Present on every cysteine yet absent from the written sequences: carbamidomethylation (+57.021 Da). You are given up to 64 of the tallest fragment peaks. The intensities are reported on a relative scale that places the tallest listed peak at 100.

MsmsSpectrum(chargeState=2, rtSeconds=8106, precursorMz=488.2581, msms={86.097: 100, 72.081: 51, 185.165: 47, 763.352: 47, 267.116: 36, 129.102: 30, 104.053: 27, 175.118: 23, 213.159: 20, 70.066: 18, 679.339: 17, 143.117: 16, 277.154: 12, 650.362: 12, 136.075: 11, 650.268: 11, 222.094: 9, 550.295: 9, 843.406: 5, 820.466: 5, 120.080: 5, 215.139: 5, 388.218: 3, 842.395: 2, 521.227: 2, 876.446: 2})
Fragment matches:
y1 +R: 175.118
y3 +CW: 521.227
y4 +E: 650.268
y5 +L: 763.352
b2 +VL: 213.159
a2: 185.165
Imm-V: 72.081
Imm-L/I: 86.097
First choice: VLLECWR
Conf.: 99%
Runners-up: none
Mods: only the fixed ones; Formula: C44H70N12O11S; Error: +0.9 ppm; Explained intensity: 57%; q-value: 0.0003; Organism: Pseudomonas putida

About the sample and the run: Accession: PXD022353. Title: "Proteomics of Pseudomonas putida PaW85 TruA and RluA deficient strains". The origin of the sample is Pseudomonas putida KT2440. Sample details: strain: PaW85 (KT2440 isogenic); material: whole cells; genotype: rluA deletion; medium: M9 glucose + casamino acids; time: mid-log phase. Digestion was done with trypsin. Instrument = LTQ Orbitrap XL.